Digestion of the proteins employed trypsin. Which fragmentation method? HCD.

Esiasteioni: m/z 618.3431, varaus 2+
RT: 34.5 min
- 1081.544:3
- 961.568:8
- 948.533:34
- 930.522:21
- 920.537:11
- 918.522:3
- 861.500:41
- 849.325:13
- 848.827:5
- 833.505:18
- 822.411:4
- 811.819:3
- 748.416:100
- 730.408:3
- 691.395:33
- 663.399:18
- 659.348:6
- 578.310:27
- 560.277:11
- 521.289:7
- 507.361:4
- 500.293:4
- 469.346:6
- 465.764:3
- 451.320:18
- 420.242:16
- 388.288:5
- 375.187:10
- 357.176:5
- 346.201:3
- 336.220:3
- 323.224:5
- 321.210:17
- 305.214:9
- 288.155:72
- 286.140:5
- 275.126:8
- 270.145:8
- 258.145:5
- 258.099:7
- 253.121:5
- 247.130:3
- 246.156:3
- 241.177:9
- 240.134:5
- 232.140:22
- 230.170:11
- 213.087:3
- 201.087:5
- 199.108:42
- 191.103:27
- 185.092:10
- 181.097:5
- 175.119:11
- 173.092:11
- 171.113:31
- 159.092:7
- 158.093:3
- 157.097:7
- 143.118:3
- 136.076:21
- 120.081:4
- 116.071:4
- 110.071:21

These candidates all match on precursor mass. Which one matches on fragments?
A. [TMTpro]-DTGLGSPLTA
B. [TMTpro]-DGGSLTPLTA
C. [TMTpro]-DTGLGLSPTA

Chosen: C ([TMTpro]-DTGLGLSPTA). Count of matched b and y ions: 6 for A, 2 for B and 10 for C.

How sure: very high, 99%
Fragment matches:
mz,ion
748.416,b5
288.155,y3
199.108,int PT
861.500,b6
948.533,b7
691.395,b4
171.113,int GL
191.103,y2
578.310,b3
930.522,b7-H2O
663.399,a4
833.505,a6
420.242,b1
173.092,y2-H2O
920.537,a7
375.187,y4
185.092,int SP
305.214,cleaved tag
270.145,y3-H2O
521.289,b2
157.097,int SP-CO
240.134,int GLS-H2O
258.145,int GLS
181.097,int PT-H2O
357.176,y4-H2O
286.140,int SPT
143.118,int GL-CO
730.408,b5-H2O